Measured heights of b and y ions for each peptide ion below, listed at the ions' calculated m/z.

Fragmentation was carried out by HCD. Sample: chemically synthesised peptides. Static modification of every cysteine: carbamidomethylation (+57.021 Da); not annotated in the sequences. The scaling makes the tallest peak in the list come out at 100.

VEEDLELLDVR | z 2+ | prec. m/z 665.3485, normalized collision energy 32
175.119 [10.0] <y1>
229.118 [71.0] <b2>
274.187 [99.0] <y2>
358.161 [14.0] <b3>
389.214 [22.0] <y3>
473.188 [13.0] <b4>
502.298 [25.0] <y4>
586.272 [4.0] <b5>
615.382 [56.0] <y5>
715.314 [4.0] <b6>
744.425 [67.0] <y6>
828.399 [2.0] <b7>
857.509 [42.0] <y7>
972.536 [53.0] <y8>
1101.579 [100.0] <y9>
1230.621 [15.0] <y10>

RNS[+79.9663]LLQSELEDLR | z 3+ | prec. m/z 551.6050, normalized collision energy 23
175.119 [6.0] <y1>
271.151 [5.0] <b2>
288.203 [25.0] <y2>
323.182 [19.0] <y5^2+>
332.663 [23.0] <b5^2+>
387.703 [2.0] <y6^2+>
396.692 [23.0] <b6^2+>
403.230 [19.0] <y3>
431.219 [20.0] <y7^2+>
438.150 [4.0] <b3>
440.208 [14.0] <b7^2+>
495.249 [25.0] <y8^2+>
504.729 [12.0] <b8^2+>
532.273 [80.0] <y4>
561.271 [5.0] <b9^2+>
645.357 [94.0] <y5>
664.318 [84.0] <b5>
774.399 [28.0] <y6>
792.376 [40.0] <b6>
861.431 [100.0] <y7>
879.408 [6.0] <b7>
989.490 [12.0] <y8>
1008.451 [23.0] <b8>

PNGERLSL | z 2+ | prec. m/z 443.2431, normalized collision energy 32
132.102 [9.0] <y1>
212.103 [10.0] <b2>
219.134 [5.0] <y2>
269.124 [4.0] <b3>
277.638 [2.0] <b5^2+>
377.696 [2.0] <b7^2+>
488.319 [6.0] <y4>
554.268 [2.0] <b5>
617.362 [3.0] <y5>
667.352 [2.0] <b6>
674.383 [47.0] <y6>
754.384 [8.0] <b7>
788.426 [100.0] <y7>

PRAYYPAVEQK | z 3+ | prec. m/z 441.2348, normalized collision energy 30
147.113 [11.0] <y1>
244.634 [6.0] <b4^2+>
252.145 [2.0] <y4^2+>
254.161 [8.0] <b2>
275.171 [18.0] <y2>
325.198 [9.0] <b3>
326.166 [6.0] <b5^2+>
336.190 [48.0] <y6^2+>
374.692 [16.0] <b6^2+>
404.214 [13.0] <y3>
488.262 [100.0] <b4>
503.282 [41.0] <y4>
574.320 [47.0] <y5>
651.325 [89.0] <b5>
671.372 [60.0] <y6>
819.415 [12.0] <b7>

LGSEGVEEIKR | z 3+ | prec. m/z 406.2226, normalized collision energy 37
171.113 [17.0] <b2>
175.119 [56.0] <y1>
208.653 [2.0] <y3^2+>
258.145 [3.0] <b3>
303.214 [22.0] <y2>
337.695 [5.0] <y5^2+>
387.229 [4.0] <y6^2+>
415.740 [7.0] <y7^2+>
416.298 [31.0] <y3>
480.261 [2.0] <y8^2+>
523.777 [1.0] <y9^2+>
543.277 [2.0] <b6>
545.341 [46.0] <y4>
674.383 [100.0] <y5>
773.452 [20.0] <y6>
830.473 [75.0] <y7>
959.516 [11.0] <y8>